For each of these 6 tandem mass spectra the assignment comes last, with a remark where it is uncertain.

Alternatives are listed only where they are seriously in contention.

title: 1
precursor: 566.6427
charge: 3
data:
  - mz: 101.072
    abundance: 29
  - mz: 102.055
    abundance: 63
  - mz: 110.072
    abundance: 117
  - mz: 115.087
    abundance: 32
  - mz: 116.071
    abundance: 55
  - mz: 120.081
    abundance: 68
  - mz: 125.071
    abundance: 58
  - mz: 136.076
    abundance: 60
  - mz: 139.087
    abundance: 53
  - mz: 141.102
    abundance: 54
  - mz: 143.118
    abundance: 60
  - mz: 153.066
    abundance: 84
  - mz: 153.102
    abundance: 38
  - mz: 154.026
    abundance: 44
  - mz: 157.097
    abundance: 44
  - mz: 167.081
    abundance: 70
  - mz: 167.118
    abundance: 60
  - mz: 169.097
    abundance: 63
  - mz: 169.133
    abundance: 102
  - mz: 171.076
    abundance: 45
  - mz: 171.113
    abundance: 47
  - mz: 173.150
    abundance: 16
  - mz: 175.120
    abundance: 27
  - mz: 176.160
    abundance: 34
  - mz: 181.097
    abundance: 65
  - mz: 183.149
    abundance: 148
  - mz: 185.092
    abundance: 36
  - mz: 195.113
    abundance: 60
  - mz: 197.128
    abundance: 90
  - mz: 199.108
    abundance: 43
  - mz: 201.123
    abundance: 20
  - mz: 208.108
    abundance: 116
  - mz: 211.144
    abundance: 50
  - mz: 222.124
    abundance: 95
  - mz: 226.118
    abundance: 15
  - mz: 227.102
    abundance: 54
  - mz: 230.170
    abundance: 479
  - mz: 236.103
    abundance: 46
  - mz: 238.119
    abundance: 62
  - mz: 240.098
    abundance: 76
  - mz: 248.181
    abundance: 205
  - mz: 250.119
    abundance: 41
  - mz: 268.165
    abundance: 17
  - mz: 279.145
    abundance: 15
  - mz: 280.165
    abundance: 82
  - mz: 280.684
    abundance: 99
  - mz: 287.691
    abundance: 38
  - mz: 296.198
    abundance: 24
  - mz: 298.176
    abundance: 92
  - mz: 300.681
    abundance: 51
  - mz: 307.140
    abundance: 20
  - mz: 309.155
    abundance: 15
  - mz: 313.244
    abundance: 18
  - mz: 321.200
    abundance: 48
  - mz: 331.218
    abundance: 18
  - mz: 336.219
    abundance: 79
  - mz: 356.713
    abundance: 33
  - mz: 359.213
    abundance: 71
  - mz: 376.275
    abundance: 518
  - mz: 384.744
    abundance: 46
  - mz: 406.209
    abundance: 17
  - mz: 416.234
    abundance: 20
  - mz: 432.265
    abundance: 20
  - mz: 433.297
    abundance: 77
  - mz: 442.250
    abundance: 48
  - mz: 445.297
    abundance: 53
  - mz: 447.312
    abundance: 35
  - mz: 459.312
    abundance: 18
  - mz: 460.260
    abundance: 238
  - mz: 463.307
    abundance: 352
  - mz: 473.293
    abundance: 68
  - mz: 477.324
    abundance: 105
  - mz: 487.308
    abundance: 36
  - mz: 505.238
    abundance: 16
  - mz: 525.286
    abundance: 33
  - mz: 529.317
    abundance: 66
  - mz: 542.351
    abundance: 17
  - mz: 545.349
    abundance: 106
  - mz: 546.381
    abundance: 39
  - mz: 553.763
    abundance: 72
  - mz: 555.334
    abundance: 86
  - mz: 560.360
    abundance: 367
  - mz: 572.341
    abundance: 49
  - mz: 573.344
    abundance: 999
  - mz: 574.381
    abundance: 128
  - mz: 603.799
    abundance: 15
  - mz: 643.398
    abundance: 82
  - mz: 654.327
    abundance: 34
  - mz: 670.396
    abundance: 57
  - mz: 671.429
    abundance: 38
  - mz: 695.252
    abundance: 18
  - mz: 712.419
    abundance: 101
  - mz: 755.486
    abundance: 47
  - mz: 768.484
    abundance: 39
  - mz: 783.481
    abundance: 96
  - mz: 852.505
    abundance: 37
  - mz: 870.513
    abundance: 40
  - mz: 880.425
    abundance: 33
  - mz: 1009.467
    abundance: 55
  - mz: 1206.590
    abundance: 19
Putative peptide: [TMT6plex]-ETLPISST[Phospho]PSK[TMT6plex]
ID confidence: 0.70
Not ruled out: [TMT6plex]-ETLPISS[Phospho]TPSK[TMT6plex] (0.25); [TMT6plex]-ETLPIS[Phospho]STPSK[TMT6plex] (0.05)
Source protein: Forkhead box protein M1 (FOXM1, Q08050)
Labelled peaks for the first candidate: {"102.055": "Imm-E", "157.097": "internal-PS-CO", "167.081": "internal-PS-H2O", "183.149": "internal-LP-CO", "185.092": "internal-PS", "201.123": "internal-IS", "211.144": "internal-LP", "230.170": "cleaved tag", "280.165": "internal-PIS-H2O", "280.684": "y3²⁺", "298.176": "internal-PIS", "331.218": "a1", "359.213": "b1", "376.275": "y1", "432.265": "a2", "442.250": "b2-H2O", "445.297": "y2-H2O", "460.260": "b2", "463.307": "y2", "542.351": "y3-H2O", "545.349": "a3", "555.334": "b3-H2O", "560.360": "y3", "573.344": "b3", "643.398": "y4-H3PO4", "670.396": "b4", "755.486": "a5", "783.481": "b5", "852.505": "b6-H2O", "870.513": "b6"}

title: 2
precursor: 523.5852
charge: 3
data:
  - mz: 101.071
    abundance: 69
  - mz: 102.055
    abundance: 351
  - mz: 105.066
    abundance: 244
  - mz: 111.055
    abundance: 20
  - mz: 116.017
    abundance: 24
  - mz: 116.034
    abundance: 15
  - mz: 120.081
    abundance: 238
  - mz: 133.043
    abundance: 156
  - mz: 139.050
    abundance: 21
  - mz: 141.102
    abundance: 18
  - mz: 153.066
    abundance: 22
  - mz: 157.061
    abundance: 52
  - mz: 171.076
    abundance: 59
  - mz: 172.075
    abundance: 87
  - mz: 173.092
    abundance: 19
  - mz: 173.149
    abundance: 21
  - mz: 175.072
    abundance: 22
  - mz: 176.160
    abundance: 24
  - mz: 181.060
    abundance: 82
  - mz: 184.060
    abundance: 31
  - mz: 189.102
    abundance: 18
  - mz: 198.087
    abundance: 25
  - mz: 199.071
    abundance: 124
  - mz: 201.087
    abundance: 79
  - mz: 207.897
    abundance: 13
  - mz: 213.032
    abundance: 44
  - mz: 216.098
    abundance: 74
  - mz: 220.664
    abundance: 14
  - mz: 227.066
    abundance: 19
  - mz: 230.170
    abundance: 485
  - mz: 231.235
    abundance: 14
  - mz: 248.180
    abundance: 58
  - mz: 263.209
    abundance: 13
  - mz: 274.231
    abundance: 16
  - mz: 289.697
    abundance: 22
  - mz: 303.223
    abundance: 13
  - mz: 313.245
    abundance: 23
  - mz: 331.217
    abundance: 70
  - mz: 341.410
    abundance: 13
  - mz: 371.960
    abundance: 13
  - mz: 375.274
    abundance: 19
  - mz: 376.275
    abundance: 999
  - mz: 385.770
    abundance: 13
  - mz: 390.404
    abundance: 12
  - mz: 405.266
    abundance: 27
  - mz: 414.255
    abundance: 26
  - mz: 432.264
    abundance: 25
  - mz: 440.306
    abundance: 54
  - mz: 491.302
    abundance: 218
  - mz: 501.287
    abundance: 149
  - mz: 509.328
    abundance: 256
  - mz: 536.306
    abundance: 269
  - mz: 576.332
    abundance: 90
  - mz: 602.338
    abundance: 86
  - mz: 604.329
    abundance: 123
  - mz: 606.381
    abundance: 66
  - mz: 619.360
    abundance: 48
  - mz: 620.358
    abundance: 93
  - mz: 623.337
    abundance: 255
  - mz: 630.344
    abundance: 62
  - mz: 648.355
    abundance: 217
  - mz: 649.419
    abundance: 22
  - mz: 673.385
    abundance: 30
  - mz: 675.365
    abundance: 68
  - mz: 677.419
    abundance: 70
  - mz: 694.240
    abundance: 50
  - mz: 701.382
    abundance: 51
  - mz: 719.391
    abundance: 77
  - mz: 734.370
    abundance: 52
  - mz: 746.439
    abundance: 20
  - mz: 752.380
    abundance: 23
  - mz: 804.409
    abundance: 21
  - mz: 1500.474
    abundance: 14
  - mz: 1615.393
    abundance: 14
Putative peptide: [TMT6plex]-TTS[Phospho]FAESC[Carbamidomethyl]K[TMT6plex]
ID confidence: 0.95
Mass error: -1.4 ppm
Source protein: Glycogen synthase kinase-3 beta (GSK3B, P49841)
Labelled peaks: {"102.055": "Imm-E", "120.081": "Imm-F", "133.043": "Imm-C(cam)", "230.170": "cleaved tag", "303.223": "a1", "331.217": "b1", "376.275": "y1", "414.255": "b2-H2O", "432.264": "b2", "501.287": "b3-H3PO4", "536.306": "y2", "623.337": "y3", "648.355": "b4-H3PO4", "719.391": "b5-H3PO4", "734.370": "y4-H2O", "752.380": "y4"}

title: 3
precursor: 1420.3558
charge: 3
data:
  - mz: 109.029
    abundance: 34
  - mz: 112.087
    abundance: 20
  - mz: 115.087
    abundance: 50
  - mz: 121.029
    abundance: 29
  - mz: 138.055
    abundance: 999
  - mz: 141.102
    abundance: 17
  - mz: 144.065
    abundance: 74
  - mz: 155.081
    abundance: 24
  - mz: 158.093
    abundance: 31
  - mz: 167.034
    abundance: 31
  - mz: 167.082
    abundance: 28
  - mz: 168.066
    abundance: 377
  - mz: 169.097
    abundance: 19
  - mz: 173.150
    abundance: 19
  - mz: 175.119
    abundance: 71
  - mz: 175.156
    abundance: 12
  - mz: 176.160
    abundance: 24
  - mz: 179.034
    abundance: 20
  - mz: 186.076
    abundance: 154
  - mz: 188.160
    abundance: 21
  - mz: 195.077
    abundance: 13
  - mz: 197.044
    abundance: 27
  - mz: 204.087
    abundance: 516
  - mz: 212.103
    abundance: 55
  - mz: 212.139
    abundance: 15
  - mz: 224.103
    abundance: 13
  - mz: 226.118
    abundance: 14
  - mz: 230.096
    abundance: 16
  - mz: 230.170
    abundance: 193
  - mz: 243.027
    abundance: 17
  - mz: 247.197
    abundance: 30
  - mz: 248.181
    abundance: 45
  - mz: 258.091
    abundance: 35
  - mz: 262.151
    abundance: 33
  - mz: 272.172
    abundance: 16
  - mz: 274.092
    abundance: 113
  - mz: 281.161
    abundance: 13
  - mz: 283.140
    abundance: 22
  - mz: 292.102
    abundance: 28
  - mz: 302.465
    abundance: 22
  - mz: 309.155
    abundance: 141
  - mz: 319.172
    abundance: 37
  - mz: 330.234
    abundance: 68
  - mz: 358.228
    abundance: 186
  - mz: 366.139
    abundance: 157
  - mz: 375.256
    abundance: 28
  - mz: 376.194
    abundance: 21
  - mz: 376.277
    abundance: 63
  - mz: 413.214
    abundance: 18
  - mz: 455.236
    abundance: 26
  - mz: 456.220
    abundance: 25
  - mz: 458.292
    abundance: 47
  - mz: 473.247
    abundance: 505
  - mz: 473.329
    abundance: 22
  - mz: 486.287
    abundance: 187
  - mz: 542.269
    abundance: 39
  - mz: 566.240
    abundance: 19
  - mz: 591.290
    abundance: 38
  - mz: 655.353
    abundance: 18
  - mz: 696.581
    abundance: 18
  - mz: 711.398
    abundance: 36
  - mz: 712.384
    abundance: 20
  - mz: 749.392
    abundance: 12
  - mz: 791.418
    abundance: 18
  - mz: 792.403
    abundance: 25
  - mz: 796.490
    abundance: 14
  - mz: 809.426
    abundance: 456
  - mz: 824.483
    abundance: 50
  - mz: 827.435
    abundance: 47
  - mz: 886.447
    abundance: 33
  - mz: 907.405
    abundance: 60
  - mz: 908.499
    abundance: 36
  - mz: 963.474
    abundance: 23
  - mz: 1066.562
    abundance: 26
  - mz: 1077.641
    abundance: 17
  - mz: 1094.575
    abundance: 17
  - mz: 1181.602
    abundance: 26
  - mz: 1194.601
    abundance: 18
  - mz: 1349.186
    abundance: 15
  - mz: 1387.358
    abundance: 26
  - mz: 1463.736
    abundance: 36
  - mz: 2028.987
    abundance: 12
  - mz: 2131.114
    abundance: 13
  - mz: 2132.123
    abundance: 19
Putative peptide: not identified

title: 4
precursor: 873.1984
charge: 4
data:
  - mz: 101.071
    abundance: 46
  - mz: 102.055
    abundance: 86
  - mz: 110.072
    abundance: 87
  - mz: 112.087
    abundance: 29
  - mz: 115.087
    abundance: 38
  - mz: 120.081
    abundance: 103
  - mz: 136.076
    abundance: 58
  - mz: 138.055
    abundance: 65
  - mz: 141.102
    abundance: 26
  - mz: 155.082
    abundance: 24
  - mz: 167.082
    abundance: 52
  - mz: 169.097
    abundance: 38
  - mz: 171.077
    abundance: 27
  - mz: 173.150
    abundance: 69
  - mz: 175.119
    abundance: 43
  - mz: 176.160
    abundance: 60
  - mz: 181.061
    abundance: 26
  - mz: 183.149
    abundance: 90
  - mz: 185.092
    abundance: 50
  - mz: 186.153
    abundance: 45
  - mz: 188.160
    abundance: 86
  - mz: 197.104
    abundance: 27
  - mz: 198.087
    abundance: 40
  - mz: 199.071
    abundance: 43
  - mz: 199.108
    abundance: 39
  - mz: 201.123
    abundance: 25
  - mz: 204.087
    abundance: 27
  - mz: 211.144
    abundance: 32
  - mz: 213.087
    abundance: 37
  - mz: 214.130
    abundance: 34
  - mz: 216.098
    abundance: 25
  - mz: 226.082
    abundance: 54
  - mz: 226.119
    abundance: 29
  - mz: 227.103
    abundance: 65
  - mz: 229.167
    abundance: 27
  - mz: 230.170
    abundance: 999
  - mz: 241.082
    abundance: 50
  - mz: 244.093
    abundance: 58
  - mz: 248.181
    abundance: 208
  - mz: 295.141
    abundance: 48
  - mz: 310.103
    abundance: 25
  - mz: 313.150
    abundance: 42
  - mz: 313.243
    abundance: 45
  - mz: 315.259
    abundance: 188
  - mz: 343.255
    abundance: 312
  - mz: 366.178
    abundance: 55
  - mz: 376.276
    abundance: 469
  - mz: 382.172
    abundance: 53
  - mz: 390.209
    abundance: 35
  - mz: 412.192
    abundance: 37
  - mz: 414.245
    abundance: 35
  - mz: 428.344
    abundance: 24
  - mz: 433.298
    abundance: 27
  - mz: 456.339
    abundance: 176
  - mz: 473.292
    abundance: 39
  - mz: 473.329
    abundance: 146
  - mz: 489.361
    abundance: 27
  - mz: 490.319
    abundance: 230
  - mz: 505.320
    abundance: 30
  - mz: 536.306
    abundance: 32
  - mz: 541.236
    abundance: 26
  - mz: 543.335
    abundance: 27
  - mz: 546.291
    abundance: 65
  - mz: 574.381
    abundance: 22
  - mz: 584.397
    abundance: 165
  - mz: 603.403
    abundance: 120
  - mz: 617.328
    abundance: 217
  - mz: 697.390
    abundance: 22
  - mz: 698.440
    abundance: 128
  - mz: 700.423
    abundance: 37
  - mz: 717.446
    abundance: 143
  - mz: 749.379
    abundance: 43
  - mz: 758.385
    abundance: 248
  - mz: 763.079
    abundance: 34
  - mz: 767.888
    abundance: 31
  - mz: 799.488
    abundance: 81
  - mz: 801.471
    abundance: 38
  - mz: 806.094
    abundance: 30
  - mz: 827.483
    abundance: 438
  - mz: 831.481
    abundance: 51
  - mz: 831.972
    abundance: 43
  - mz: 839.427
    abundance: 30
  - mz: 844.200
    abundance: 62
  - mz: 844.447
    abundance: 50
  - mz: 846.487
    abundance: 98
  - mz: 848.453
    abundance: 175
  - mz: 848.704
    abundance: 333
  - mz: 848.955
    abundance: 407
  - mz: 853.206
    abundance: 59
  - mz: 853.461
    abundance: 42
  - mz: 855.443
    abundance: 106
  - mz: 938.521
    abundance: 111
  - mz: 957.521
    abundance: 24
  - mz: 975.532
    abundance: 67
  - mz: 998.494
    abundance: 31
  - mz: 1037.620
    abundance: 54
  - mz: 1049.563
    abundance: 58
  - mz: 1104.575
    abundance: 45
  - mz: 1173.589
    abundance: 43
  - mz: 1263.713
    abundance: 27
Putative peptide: [TMT6plex]-ILQNEPLPERLEVN[Deamidated]GRES[Phospho]EEENLNK[TMT6plex] isolated at M+1
ID confidence: 0.90
Source protein: Double-stranded RNA-binding protein Staufen homolog 1 (STAU1, O95793)
Labelled peaks: {"101.071": "Imm-Q", "102.055": "Imm-E", "112.087": "Imm-R-NH3", "230.170": "cleaved tag", "315.259": "a1", "343.255": "b1", "376.276": "y1", "428.344": "a2", "456.339": "b2", "473.292": "y2-NH3", "490.319": "y2", "584.397": "b3", "603.403": "y3", "698.440": "b4", "700.423": "y4-NH3", "717.446": "y4", "758.385": "y11-H3PO4²⁺", "799.488": "a5", "827.483": "b5", "831.481": "b12²⁺", "831.972": "b12²⁺ M+1", "846.487": "y5", "848.453": "prec-H3PO4⁴⁺", "848.704": "prec-H3PO4⁴⁺ M+1", "848.955": "prec-H3PO4⁴⁺ M+2", "938.521": "b14²⁺", "957.521": "y6-H2O", "975.532": "y6", "1037.620": "b7", "1104.575": "y7", "1173.589": "y8-H3PO4", "1263.713": "b9"}

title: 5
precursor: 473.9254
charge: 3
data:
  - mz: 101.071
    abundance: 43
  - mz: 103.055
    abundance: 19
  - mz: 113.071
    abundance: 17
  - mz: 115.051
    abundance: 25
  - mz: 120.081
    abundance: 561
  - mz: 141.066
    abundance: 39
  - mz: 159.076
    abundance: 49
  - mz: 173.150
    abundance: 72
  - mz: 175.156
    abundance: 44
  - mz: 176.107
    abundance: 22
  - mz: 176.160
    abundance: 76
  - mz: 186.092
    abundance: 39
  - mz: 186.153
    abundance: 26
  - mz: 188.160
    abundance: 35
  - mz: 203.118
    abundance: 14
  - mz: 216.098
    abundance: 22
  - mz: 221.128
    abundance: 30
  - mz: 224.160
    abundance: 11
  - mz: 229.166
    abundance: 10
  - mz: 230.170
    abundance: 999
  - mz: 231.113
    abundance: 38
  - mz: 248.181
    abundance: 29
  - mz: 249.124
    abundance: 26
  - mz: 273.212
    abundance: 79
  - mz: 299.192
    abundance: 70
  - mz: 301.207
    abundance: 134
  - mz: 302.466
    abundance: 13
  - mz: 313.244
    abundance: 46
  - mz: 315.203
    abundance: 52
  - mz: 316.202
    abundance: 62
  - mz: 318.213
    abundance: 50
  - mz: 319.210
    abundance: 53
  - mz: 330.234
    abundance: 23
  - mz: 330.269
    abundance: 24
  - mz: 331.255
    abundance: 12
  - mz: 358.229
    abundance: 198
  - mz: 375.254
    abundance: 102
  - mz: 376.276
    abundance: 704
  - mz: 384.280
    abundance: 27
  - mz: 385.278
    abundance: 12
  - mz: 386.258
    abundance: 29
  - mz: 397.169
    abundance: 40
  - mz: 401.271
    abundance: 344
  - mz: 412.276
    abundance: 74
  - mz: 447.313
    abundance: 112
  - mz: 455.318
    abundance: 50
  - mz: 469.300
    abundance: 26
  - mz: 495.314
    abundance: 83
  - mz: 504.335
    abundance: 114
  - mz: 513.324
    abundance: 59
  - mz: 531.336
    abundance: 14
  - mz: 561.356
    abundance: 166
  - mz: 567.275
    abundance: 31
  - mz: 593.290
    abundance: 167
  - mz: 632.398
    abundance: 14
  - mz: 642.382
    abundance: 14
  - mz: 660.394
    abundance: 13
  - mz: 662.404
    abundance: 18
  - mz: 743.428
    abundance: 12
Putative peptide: [TMT6plex]-S[Phospho]LTFTGGAK[TMT6plex]
ID confidence: 0.99
Mass error: -2.3 ppm
Source protein: Ras association domain-containing protein 8 (RASSF8, Q8NHQ8)
Labelled peaks: {"120.081": "Imm-F", "186.092": "internal-GGA", "216.098": "internal-TGG", "224.160": "y2²⁺", "230.170": "cleaved tag", "376.276": "y1", "397.169": "b1", "412.276": "b2-H3PO4", "447.313": "y2", "504.335": "y3", "513.324": "b3-H3PO4", "561.356": "y4", "593.290": "b3-H2O", "660.394": "b4-H3PO4", "662.404": "y5"}

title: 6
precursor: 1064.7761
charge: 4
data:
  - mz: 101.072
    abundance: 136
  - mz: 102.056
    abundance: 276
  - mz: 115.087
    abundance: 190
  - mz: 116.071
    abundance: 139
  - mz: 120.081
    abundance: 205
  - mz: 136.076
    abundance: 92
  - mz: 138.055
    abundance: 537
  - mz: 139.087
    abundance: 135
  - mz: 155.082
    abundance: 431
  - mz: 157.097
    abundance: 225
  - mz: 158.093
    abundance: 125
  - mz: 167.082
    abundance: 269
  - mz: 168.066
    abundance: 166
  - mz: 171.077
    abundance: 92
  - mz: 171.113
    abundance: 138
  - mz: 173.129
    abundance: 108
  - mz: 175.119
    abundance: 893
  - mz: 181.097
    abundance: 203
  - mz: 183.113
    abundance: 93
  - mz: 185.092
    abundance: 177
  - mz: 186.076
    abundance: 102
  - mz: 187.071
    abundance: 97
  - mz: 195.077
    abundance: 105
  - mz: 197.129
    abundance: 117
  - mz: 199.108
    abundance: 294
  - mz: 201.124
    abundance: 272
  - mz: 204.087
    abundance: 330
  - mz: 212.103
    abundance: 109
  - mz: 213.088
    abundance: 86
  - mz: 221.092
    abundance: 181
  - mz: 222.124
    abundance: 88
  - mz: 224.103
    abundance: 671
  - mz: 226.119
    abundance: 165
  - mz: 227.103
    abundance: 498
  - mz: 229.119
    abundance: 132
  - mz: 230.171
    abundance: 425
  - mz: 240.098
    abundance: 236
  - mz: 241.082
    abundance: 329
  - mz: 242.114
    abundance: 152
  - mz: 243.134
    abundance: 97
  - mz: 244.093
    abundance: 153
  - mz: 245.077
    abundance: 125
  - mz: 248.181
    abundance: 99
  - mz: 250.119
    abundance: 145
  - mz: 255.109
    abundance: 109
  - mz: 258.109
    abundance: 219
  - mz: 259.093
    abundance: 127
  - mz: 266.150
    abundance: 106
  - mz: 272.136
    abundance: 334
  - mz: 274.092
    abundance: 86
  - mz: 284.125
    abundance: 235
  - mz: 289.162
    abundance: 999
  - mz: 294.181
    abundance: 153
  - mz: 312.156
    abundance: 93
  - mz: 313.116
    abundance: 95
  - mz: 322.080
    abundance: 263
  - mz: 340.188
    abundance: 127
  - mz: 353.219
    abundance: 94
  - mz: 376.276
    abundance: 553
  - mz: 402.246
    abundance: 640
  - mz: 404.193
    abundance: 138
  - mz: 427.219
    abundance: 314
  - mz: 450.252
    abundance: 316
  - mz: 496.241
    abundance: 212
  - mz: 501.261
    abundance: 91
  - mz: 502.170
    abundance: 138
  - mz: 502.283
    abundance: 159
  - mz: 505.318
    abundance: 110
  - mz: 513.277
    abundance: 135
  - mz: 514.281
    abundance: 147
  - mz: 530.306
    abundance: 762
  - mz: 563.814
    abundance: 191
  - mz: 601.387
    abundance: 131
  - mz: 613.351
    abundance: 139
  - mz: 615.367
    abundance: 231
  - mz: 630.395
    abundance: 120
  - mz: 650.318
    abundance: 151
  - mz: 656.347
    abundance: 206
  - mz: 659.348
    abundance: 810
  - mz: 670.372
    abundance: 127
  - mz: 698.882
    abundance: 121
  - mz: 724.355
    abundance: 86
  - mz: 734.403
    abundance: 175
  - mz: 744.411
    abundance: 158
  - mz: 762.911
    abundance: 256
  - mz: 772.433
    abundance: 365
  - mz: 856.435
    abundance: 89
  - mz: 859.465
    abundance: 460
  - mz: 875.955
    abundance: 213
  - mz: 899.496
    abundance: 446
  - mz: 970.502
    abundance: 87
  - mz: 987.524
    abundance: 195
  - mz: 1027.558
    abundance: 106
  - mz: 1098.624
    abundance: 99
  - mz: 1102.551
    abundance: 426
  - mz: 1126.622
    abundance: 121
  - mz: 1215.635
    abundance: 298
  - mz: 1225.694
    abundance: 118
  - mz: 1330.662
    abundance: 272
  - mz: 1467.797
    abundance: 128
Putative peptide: not identified

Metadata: In terms of species, the sample is from Homo sapiens. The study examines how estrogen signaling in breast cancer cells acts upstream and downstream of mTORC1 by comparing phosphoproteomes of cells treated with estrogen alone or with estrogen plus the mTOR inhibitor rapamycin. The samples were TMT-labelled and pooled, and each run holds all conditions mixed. Run on Q Exactive.